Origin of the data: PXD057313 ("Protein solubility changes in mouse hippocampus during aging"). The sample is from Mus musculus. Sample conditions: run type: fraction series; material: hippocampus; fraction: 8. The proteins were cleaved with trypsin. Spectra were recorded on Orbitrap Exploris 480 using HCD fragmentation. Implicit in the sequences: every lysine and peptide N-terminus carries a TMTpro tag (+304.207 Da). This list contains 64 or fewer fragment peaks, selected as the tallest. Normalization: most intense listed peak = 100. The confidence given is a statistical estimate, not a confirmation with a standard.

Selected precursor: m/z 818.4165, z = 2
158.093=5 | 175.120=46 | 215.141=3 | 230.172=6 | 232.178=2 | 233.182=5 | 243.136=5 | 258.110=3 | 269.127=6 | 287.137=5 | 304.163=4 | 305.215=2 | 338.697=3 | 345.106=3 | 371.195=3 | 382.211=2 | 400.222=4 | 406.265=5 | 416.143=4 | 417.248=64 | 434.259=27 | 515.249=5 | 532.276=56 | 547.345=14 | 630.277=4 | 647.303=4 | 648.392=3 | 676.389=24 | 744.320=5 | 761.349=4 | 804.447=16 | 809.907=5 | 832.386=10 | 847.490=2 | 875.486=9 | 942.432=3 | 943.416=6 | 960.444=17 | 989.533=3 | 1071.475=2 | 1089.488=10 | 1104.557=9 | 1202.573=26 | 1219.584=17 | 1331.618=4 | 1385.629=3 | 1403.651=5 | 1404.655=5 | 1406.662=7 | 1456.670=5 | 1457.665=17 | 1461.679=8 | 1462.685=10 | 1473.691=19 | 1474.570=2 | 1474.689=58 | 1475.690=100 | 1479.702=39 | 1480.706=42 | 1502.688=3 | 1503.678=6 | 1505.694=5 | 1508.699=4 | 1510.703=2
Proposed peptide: ELEQANDDLER
Conf.: very high, 99%
Formula: C61[13C]7H111N17[15N]2O27
Monoisotopic mass: 1634.8072 Da
Precursor error: +6.9 ppm
Intensity explained: 54%
Bond coverage: 10 of 10
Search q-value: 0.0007
Order not fixed by the main ion series: none
Identified fragments: {"158.093": "y1-17", "175.120": "y1", "215.141": "int LE-28", "243.136": "int LE", "258.110": "int EQ", "287.137": "y2-17", "304.163": "y2", "305.215": "intact tag", "345.106": "int NDD", "371.195": "int LEQ", "400.222": "y3-17", "406.265": "a1", "416.143": "int ANDD", "417.248": "y3", "434.259": "b1", "515.249": "y4-17", "532.276": "y4", "547.345": "b2", "630.277": "y5-17", "647.303": "y5", "648.392": "a3", "676.389": "b3", "744.320": "y6-17", "761.349": "y6", "804.447": "b4", "809.907": "precursor-17^2", "832.386": "y7", "847.490": "a5", "875.486": "b5", "942.432": "y8-18", "943.416": "y8-17", "960.444": "y8", "989.533": "b6", "1071.475": "y9-18", "1089.488": "y9", "1104.557": "b7", "1202.573": "y10", "1219.584": "b8"}